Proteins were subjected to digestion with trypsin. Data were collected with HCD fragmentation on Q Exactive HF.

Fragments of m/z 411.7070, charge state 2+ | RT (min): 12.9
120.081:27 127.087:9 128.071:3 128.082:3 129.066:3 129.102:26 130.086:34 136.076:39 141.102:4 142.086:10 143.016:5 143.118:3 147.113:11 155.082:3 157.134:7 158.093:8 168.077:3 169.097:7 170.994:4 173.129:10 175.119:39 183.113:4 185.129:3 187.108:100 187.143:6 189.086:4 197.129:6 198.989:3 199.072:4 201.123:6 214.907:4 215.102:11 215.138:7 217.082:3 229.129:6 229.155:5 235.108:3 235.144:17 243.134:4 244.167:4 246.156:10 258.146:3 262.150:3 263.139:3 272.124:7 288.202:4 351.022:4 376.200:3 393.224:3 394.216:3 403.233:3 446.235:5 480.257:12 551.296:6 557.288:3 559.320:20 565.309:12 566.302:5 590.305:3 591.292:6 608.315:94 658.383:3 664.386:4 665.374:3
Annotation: 175.119 -> y1; 246.156 -> y2; 393.224 -> y3; 480.257 -> y4; 551.296 -> y5; 608.315 -> y6; 215.102 -> b2; 272.124 -> b3; 158.093 -> y1-NH3; 229.129 -> y2-NH3; 376.200 -> y3-NH3; 590.305 -> y6-H2O; 591.292 -> y6-NH3; 187.108 -> a2; 129.066 -> int. GA; 235.108 -> int. SF; 120.081 -> F immonium
ID: DVGASFAR (secure, 99%)
Modified residues: none | Precursor error: -4.5 ppm | Share of listed intensity explained: 50% | Bond coverage: 6 of 7 | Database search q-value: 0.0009 | Precursor neutral mass: 821.399 Da | Order not fixed by the main ion series: D1-V2